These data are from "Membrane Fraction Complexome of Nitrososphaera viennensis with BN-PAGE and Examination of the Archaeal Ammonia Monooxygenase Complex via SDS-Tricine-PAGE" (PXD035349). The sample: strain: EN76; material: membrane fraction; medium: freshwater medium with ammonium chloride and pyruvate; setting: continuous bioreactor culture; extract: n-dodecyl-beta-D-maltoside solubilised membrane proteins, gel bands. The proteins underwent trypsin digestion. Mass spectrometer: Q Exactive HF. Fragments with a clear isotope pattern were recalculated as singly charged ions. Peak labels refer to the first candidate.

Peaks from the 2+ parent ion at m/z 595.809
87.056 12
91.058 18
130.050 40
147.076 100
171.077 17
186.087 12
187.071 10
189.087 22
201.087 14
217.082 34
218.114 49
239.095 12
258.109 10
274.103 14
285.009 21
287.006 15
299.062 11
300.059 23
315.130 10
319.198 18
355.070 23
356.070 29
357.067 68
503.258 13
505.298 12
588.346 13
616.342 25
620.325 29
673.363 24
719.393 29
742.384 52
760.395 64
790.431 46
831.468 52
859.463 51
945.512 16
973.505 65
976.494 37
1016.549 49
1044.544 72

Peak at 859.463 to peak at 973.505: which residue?
The two peaks differ by 114.042; this matches asparagine (N), residue mass 114.043.

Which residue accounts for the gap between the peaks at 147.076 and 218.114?
The residue matching the gap of 71.038 is alanine (A), residue mass 71.037.

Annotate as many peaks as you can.
147.076	y1
1044.544	b11
973.505	b10
760.395	b8
742.384	b8-H2O
831.468	a9
859.463	b9
1016.549	a11
218.114	y2
130.050	y1-NH3
616.342	b6
673.363	b7
189.087	int(TS)
171.077	int(TS-H2O)
945.512	a10
201.087	y2-NH3
588.346	a6
503.258	b5
87.056	N immonium
186.087	int(NA)
315.130	y3-NH3

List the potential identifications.
RGTTSLGSVNAQ (99%)

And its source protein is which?
Uncharacterized protein (NVIE_016740, A0A060HS03), residues 88 to 99.

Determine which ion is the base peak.
m/z 147.076 is labelled y1, which refers to the last residue (Q), charge 1+.

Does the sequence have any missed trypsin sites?
1, after R1.